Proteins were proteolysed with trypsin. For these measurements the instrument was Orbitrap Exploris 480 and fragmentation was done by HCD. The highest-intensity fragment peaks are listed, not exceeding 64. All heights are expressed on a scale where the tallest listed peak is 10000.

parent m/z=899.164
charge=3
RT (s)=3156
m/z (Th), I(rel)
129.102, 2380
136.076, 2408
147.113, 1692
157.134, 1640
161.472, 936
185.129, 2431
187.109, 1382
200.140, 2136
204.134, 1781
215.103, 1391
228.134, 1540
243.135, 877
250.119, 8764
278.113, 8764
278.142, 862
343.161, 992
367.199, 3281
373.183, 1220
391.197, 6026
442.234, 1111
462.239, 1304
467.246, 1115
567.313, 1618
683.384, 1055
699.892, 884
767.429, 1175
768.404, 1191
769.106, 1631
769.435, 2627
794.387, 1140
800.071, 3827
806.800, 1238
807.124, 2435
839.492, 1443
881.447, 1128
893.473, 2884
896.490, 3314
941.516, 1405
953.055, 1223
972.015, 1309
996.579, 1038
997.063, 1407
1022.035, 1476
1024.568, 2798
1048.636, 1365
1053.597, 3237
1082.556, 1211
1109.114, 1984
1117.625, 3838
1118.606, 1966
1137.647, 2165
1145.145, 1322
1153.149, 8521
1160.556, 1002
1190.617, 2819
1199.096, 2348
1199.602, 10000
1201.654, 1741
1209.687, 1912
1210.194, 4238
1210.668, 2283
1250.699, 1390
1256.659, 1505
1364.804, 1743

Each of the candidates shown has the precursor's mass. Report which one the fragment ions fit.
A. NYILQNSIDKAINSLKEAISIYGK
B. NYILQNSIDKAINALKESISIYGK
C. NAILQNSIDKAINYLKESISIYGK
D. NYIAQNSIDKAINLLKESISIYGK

Candidate D: NYIAQNSIDKAINLLKESISIYGK. b and y ion matches: 8 for A, 12 for B, 8 for C and 16 for D.

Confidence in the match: 0.99
Peak assignments:
129.102  y1-H2O
136.076  Imm-Y
147.113  y1
157.134  internal IA-CO
185.129  internal IA
187.109  y2-NH3
200.140  internal KA
204.134  y2
228.134  internal IN
250.119  a2
278.113  b2
367.199  y3
373.183  b3-H2O
391.197  b3
462.239  b4
567.313  y5
767.429  y7
893.473  parent-NH3+++
953.055  y17++
996.579  y18++
1024.568  y9
1053.597  y19++
1109.114  y20-NH3++
1117.625  y20++
1137.647  y10
1153.149  y21++
1209.687  y22++
1210.194  y22++ iso1